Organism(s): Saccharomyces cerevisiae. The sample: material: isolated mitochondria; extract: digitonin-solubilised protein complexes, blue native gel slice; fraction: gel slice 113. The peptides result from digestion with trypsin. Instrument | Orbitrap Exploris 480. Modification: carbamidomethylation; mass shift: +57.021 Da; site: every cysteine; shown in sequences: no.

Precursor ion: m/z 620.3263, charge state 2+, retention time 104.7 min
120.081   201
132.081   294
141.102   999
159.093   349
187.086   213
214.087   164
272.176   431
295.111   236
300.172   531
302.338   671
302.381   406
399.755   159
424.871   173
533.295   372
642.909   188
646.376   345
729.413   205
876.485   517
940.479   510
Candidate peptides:
#1 LWFM(ox)IGDLTK | 90%
Modified residues: oxidation on M4; Matched intensity: 50%; From protein: Dolichyl-phosphate-mannose--protein mannosyltransferase 1 (PMT1, P33775); Residues: 252-261
Labelled peaks: immonium F 120.08, immonium W 159.09, a2 272.18, b2 300.17, y5 533.30, y6 646.38, y7-CH4SO 729.41, y8-CH4SO 876.49, y8 940.48